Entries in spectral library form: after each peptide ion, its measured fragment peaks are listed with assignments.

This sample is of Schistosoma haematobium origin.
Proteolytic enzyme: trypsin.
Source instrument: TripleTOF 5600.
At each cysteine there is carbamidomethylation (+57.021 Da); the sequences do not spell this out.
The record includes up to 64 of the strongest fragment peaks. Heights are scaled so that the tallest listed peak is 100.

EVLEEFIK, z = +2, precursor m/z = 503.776
102.055:4 a1
120.081:7 imm(F)
129.102:4 y1-H2O
130.085:5 y1-NH3
147.112:11 y1
156.101:2
183.112:18
201.123:25 a2
211.107:6 b2-H2O
215.139:8 internal-LE-CO
229.117:11 b2
231.098:3 internal-EE-CO
231.113:2
233.164:3
241.083:3 internal-EE-H2O
243.134:20 internal-LE
244.165:3
249.124:4 internal-EF-CO
259.092:12 internal-EE
260.197:13 y2
277.120:7 internal-EF
296.199:4
324.192:17 b3-H2O
342.201:2 b3
360.157:2
372.175:16 internal-LEE
388.150:5 internal-EEF-H2O
406.162:12 internal-EEF
407.266:20 y3
453.234:9 b4-H2O
473.240:2
488.322:2
491.249:6
501.229:2
518.298:8 y4-H2O
519.244:10 internal-LEEF
528.317:3
536.309:53 y4
582.280:7 b5-H2O
583.274:2
599.352:4
604.337:2
629.327:2
632.333:2
646.388:2
647.343:20 y5-H2O
665.351:100 y5
698.418:3
714.395:7
729.339:5 b6-H2O
729.356:2
760.419:2
760.429:4 y6-H2O
760.442:2
778.435:100 y6
778.439:24
785.480:2
786.408:2
813.458:5
813.482:2
842.425:3 b7-H2O
877.493:2
877.519:2
988.536:3
Estimated probability: 99%